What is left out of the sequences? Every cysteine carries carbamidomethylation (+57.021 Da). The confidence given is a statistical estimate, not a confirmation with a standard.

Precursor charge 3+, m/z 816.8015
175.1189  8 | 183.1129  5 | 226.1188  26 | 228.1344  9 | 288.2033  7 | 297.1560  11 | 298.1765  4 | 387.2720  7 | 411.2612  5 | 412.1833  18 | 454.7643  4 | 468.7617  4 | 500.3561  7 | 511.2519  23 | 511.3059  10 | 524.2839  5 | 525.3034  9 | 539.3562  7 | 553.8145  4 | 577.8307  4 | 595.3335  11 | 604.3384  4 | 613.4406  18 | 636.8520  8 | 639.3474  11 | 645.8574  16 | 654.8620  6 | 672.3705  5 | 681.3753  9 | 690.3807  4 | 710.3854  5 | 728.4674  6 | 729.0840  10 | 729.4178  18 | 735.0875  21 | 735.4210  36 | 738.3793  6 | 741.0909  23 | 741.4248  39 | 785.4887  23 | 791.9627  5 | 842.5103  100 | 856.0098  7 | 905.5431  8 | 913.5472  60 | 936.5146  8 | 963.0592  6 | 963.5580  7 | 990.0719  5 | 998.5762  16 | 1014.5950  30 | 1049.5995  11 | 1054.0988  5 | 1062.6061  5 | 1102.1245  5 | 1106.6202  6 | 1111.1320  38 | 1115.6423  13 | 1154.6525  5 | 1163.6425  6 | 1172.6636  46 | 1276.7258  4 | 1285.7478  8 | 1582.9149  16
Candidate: AGVPQADVKPSLIGTTAGGDLLVLR (0.99)
Molecular formula: C108H186N30O34 | Calculated mass: 2447.3748 Da | Bonds covered: 20 of 24 | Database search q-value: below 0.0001 | Measured neutral mass: 2447.383 Da
Labelled peaks:
175.1189  8 = y1 | 183.1129  5 = ? | 226.1188  26 = int PQ | 228.1344  9 = b3 | 288.2033  7 = y2 | 297.1560  11 = int PQA | 298.1765  4 = int PSL | 387.2720  7 = y3 | 411.2612  5 = int PSLI | 412.1833  18 = int PQAD | 454.7643  4 = ? | 468.7617  4 = ? | 500.3561  7 = y4 | 511.2519  23 = int PQADV | 511.3059  10 = ? | 524.2839  5 = b6 | 525.3034  9 = ? | 539.3562  7 = ? | 553.8145  4 = ? | 577.8307  4 = y12-H2O++ | 595.3335  11 = ? | 604.3384  4 = ? | 613.4406  18 = y5 | 636.8520  8 = ? | 639.3474  11 = int PQADVK | 645.8574  16 = ? | 654.8620  6 = ? | 672.3705  5 = ? | 681.3753  9 = ? | 690.3807  4 = ? | 710.3854  5 = a8 | 728.4674  6 = y6 | 729.0840  10 = ? | 729.4178  18 = ? | 735.0875  21 = ? | 735.4210  36 = ? | 738.3793  6 = b8 | 741.0909  23 = y22+++ | 741.4248  39 = y22+++ isotope | 785.4887  23 = y7 | 791.9627  5 = y16++ | 842.5103  100 = y8 | 856.0098  7 = y17++ | 905.5431  8 = y18++ | 913.5472  60 = y9 | 936.5146  8 = ? | 963.0592  6 = y19++ | 963.5580  7 = y19++ isotope | 990.0719  5 = y20-NH3++ | 998.5762  16 = y20++ | 1014.5950  30 = y10 | 1049.5995  11 = ? | 1054.0988  5 = y21-NH3++ | 1062.6061  5 = y21++ | 1102.1245  5 = y22-H2O++ | 1106.6202  6 = ? | 1111.1320  38 = y22++ | 1115.6423  13 = y11 | 1154.6525  5 = y12-H2O | 1163.6425  6 = b12 | 1172.6636  46 = y12 | 1276.7258  4 = b13 | 1285.7478  8 = y13 | 1582.9149  16 = y16

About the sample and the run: Species: Cricetulus griseus. Sample details: strain: CHO-K1GS (non-antibody producing); material: cell pellet; medium: CD FortiCHO with 4 mM L-glutamine; treatment: cycloheximide before harvest; dose: 100 µg/ml for 5 min; time: 96 h (exponential phase). Protein cleavage by trypsin. Spectra from Orbitrap Eclipse, fragmentation method HCD.